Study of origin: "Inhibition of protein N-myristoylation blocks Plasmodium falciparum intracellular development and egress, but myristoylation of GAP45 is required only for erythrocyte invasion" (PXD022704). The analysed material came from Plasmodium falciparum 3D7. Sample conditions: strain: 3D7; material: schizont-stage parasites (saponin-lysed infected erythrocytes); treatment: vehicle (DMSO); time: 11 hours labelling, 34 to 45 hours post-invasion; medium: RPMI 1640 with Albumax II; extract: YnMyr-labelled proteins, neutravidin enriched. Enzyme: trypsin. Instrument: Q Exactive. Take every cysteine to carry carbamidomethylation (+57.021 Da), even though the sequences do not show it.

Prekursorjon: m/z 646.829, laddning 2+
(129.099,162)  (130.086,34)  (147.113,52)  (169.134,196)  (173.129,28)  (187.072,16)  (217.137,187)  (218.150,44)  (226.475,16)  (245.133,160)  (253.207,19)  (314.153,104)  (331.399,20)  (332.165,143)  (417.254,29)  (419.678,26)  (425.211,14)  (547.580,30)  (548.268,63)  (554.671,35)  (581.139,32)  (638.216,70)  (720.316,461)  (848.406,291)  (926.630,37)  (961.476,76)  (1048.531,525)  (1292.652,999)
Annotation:
  147.113 y1 +K
  218.150 y2 +A
  548.268 y5 +SEN
  720.316 y7 +GD
  848.406 y8 +K
  1048.531 y10 +SL
  245.133 b2 +LM
  332.165 b3 +S
  961.476 b9
  130.086 y1-NH3
  314.153 b3-H2O
  217.137 a2
  1292.652 precursor
Call: LMSLKGDSENAK [99%]
Chemical formula: C53H93N15O20S
Cleavages seen: 8 of 11
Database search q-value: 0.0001
Species: Plasmodium falciparum
Precursor neutral mass: 1291.643 Da
Order not shown by the fragments: L1-M2, G6-D7, S8-E9